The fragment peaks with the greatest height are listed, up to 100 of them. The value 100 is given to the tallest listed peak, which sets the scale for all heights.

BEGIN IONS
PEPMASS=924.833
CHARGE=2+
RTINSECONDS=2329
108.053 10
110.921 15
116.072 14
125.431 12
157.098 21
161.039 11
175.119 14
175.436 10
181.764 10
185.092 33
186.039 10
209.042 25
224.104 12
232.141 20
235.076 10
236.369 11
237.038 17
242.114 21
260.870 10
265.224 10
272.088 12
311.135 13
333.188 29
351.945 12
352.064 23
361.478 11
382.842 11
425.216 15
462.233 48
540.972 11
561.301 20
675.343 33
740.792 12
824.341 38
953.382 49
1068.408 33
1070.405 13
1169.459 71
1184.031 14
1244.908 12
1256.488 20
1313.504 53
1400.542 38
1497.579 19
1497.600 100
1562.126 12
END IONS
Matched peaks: 157.098 [PS-CO internal], 175.119 [y(1)], 185.092 [PS internal], 209.042 [a(2)], 224.104 [PSG-H2O internal], 232.141 [y(2)], 237.038 [b(2)], 242.114 [PSG internal], 333.188 [y(3)], 352.064 [b(3)], 462.233 [y(4)], 561.301 [y(5)], 675.343 [y(6)], 740.792 [y(14)-NH3++], 824.341 [y(7)], 953.382 [y(8)], 1068.408 [y(9)], 1169.459 [y(10)], 1256.488 [y(11)], 1313.504 [y(12)], 1400.542 [y(13)], 1497.600 [y(14)]
Putative peptide: SC(mmts)DPSGSTDEC(mmts)NVETGR
ID confidence: 99%
PTMs: methylthio (MMTS) blocking on C2 and methylthio (MMTS) blocking on C11 | Chemical formula: C67H109N21O32S4 | Bond coverage: 15 of 16 | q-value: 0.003 | Measured neutral mass: 1847.651 Da | Termini: one end was not made by the enzyme | Order not fixed by the main ion series: S1-C2

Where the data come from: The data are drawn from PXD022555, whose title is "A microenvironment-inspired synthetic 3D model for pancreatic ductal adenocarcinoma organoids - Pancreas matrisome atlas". Organism(s): Mus musculus. Experimental condition: strain: C57BL/6; material: pancreas; health: normal; extract: extracellular matrix proteins. The protein sample was treated with trypsin for digestion. Data acquired on Q Exactive HF-X.